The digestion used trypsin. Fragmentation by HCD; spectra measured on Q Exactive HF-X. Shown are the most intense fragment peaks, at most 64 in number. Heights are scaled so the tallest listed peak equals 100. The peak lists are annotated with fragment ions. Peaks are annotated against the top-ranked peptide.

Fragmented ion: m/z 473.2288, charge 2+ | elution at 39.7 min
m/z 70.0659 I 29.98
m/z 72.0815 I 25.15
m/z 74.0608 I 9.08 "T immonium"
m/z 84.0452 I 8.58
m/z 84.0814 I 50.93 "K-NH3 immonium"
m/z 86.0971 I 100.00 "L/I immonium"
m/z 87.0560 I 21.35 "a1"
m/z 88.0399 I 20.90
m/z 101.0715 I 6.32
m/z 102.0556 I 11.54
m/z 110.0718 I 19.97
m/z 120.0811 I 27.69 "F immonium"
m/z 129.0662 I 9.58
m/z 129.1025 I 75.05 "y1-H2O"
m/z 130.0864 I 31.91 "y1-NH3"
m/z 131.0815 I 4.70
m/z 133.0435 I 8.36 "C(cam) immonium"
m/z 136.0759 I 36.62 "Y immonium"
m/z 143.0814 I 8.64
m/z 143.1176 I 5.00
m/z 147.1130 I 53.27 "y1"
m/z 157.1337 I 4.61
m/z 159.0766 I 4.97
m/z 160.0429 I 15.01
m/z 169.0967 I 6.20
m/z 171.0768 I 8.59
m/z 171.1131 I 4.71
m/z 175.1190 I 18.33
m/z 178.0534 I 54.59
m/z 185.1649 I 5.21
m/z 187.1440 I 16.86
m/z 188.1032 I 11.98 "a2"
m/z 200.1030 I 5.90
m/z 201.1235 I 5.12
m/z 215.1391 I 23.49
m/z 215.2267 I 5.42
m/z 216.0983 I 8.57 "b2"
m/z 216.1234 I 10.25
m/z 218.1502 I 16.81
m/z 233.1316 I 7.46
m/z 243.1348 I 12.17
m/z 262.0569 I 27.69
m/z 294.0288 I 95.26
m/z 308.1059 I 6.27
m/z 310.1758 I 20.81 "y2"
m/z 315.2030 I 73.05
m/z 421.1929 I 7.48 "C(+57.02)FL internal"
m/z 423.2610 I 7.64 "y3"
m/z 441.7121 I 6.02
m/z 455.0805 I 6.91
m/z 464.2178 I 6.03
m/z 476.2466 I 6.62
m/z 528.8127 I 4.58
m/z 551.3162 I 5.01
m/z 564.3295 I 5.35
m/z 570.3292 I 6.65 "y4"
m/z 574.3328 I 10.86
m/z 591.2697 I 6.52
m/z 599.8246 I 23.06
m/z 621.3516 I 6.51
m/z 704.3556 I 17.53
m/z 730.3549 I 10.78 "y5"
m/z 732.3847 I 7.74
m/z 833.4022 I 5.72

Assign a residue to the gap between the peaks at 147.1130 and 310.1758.
Gap of 163.0628 observed, consistent with residue mass 163.0633 for tyrosine (Y).

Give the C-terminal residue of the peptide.
K, that is, lysine.

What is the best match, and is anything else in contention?
NTC(+57.02)FLYK
Probability correct: 98%
Alternative assignments: n/a

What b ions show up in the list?
b2.

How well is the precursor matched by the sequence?
That is an error of +0.5 ppm, since the calculated m/z is 473.2286.

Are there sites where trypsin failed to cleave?
Missed cleavages: none.

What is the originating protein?
60S ribosomal protein L28, putative (Esi_0168_0020, D8LGI5), residues 16 to 22.